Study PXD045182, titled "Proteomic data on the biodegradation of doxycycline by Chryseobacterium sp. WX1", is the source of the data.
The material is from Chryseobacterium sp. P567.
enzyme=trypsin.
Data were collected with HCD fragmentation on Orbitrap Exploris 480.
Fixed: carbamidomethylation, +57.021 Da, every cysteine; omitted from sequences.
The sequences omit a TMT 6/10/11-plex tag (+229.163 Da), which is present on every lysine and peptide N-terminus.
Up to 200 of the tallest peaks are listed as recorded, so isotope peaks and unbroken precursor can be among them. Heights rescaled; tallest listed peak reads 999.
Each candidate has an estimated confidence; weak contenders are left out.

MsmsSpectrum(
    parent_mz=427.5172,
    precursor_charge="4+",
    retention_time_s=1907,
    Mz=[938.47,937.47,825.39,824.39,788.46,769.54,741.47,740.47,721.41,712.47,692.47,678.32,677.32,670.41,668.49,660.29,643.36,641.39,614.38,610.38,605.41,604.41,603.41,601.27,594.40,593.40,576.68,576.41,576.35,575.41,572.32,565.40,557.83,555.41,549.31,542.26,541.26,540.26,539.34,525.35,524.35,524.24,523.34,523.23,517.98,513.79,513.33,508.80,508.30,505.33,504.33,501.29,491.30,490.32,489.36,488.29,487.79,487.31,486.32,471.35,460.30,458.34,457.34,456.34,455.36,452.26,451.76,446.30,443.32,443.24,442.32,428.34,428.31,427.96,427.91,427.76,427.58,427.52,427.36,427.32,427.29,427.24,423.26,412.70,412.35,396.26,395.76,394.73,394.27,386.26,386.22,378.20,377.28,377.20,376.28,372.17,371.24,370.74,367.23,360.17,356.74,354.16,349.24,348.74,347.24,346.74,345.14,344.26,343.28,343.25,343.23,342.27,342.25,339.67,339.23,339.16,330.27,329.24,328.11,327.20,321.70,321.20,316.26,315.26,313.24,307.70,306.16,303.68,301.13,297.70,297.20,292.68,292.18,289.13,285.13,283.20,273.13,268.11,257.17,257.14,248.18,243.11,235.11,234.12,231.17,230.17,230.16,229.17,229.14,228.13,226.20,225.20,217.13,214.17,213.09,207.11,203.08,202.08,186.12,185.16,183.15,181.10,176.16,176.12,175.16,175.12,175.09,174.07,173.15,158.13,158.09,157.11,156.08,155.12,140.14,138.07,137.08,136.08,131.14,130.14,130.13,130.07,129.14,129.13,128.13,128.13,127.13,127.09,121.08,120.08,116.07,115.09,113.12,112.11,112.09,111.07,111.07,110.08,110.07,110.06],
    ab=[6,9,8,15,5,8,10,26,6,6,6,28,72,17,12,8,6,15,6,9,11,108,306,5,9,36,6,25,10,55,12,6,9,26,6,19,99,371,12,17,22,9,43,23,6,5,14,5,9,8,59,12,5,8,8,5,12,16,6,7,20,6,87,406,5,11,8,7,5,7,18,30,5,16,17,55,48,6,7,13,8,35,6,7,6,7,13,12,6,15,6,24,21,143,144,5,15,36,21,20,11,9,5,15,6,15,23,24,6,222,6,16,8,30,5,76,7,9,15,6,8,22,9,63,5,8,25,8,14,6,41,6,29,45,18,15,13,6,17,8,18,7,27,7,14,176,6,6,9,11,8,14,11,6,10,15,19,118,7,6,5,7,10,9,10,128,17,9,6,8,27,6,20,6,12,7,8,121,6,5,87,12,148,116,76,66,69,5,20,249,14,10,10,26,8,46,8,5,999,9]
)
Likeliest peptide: ILHVLNFHQK
Confidence: very strong
Mods: only the fixed ones | Chemical formula: C75[13C]8H133N19[15N]2O17 | Cleavages seen: 9 of 9 | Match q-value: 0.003 | Specificity: one end was not made by the enzyme
What each peak is:
376.28: y1
504.33: y2
641.39: y3
321.20: y3++
788.46: y4
394.73: y4++
451.76: y5++
508.30: y6++
557.83: y7++
343.25: b1
456.34: b2
593.40: b3
297.20: b3++
692.47: b4
346.74: b4++
460.30: b6++
486.32: y2-H2O
487.31: y2-NH3
386.22: y4-NH3++
443.24: y5-NH3++
315.26: a1
565.40: a3
423.26: precursor-NH3++++
427.52: precursor++++
228.13: int LN
257.14: int FH-CO
285.13: int FH
327.20: int VLN
110.07: imm(H)
120.08: imm(F)
230.17: whole tag
127.13: reporter ion
128.13: reporter ion
128.13: reporter ion
129.13: reporter ion
129.14: reporter ion
130.13: reporter ion
130.14: reporter ion
131.14: reporter ion
111.07: imm(H) isotope
121.08: imm(F) isotope
231.17: whole tag isotope
297.70: b3++ isotope
316.26: a1 isotope
321.70: y3++ isotope
344.26: b1 isotope
347.24: b4++ isotope
377.28: y1 isotope
457.34: b2 isotope
458.34: b2 2nd isotope
508.80: y6++ isotope
594.40: b3 isotope